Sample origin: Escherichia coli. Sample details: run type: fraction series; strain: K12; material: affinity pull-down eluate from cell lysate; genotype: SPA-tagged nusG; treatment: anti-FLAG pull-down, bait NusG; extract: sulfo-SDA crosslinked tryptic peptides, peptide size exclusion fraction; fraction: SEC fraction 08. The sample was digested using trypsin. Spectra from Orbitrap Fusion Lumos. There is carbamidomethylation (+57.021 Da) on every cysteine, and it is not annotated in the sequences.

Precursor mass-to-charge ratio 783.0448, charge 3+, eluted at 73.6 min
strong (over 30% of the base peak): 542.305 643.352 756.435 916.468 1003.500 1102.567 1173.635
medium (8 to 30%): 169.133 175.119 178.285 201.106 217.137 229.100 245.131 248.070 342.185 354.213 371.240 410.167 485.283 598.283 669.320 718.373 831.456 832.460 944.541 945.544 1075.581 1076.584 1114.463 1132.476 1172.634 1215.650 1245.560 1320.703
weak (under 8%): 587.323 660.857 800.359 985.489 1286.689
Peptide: DGPSAGIAMCTALVSCLTGNPVR
Estimated confidence: 99%
Other candidates: nothing close
Modified residues: only the fixed ones
Calculated mass: 2346.1130 Da
Explained intensity: 58%
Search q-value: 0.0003
Residues the ladder does not order: D1-I7, C10-T11, P21-V22
Annotation: 175.119 is y1 | 248.070 is int. SC | 354.213 is y3-NH3 | 371.240 is y3 | 410.167 is b5-H2O | 485.283 is y4 | 542.305 is y5 | 598.283 is b7 | 643.352 is y6 | 669.320 is b8 | 756.435 is y7 | 800.359 is b9 | 916.468 is y8 | 985.489 is y9-H2O | 1003.500 is y9 | 1102.567 is y10 | 1114.463 is b12-H2O | 1132.476 is b12 | 1215.650 is y11 | 1245.560 is b13 | 1286.689 is y12